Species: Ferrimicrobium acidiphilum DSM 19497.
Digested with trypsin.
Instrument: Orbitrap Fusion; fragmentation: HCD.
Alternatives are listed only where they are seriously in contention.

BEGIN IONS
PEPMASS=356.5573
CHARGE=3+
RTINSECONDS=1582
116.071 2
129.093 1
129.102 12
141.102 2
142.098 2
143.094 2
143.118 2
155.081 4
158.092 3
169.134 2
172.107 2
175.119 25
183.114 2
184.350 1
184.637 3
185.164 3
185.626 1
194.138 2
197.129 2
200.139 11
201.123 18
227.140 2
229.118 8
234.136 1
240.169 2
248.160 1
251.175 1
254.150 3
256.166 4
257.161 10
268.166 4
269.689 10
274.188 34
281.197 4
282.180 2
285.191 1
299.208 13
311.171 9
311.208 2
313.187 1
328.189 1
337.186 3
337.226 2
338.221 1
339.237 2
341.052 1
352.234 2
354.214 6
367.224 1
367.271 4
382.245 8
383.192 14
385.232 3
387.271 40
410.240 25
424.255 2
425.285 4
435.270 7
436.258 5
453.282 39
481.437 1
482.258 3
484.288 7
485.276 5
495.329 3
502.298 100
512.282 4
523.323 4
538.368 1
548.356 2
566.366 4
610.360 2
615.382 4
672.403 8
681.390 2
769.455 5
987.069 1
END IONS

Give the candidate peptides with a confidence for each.
1. AKVPGIDLVR - 99%

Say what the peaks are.
141.102,b3-H2O(2+)
155.081,internal PG
158.092,y1-NH3
169.134,internal VP-CO
175.119,y1
183.114,b2-NH3
185.626,y3-NH3(2+)
194.138,y3(2+)
197.129,internal VP
200.139,b2
201.123,internal ID-CO
229.118,internal ID
254.150,internal VPG
257.161,y2-NH3
268.166,internal PGI
274.188,y2
281.197,b3-H2O
282.180,b3-NH3
299.208,b3
328.189,y6-NH3(2+)
382.245,internal KVPG
383.192,internal PGID
385.232,y7(2+)
387.271,y3
425.285,a5
435.270,b5-H2O
436.258,b5-NH3
453.282,b5
484.288,y4-H2O
485.276,y4-NH3
502.298,y4
538.368,a6
548.356,b6-H2O
566.366,b6
615.382,y5
672.403,y6
681.390,b7
769.455,y7

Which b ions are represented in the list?
b2, b3, b5, b6 and b7.

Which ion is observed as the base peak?
The identity of the m/z 502.298 peak is y4: the last 4 residues (DLVR), charge 1+.